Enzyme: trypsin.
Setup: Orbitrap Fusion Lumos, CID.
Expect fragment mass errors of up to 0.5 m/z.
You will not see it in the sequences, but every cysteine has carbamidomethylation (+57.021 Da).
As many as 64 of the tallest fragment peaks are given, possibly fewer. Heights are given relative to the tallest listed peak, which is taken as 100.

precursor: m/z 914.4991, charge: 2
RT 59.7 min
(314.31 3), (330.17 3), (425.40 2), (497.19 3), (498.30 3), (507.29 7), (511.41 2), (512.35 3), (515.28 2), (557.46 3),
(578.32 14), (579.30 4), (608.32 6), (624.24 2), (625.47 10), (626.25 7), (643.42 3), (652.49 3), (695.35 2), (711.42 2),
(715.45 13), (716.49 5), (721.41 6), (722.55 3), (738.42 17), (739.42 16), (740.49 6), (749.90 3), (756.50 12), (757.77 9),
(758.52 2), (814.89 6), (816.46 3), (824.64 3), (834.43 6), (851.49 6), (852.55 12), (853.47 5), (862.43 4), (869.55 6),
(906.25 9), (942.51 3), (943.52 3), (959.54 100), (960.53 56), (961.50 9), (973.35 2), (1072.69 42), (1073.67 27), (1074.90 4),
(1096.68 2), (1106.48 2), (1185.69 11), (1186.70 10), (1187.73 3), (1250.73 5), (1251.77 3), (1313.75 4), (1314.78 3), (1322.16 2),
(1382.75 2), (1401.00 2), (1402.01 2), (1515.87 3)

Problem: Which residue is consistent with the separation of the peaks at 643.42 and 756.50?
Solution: Observed difference: 113.08. Matching residue: leucine or isoleucine (L/I). Residue mass: 113.08.

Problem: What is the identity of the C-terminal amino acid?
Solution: Arginine (R)

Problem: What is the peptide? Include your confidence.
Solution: SLINSQILPFHANAFR
Conf.: 0.99

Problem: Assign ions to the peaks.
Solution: b3 (314.31); y4 (507.29); b5 (515.28); y5 (578.32); y5 isotope (579.30); b6-H2O (625.47); b6 (643.42); y6 (715.45); y6 isotope (716.49); b7-H2O (738.42); b7 (756.50); y13^2+ (757.77); b8-H2O (851.49); b8-NH3 (852.55); b8-NH3 isotope (853.47); y7 (862.43); b8 (869.55); prec-NH3^2+ (906.25); y8-NH3 (942.51); y8 (959.54); y8 isotope (960.53); y9 (1072.69); y9 isotope (1073.67); b10-NH3 (1096.68); y10 (1185.69); b11 (1250.73); b11 isotope (1251.77); y11 (1313.75); y11 isotope (1314.78); y12-H2O (1382.75)

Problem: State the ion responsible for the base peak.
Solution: Identity of m/z 959.54: y8 - the last 8 residues (PFHANAFR), charge 1+.

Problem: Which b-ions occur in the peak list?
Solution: b3, b5, b6, b7, b8 and b11.

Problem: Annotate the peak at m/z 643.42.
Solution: m/z 643.42 = b6; the first 6 residues (SLINSQ), charge 1+.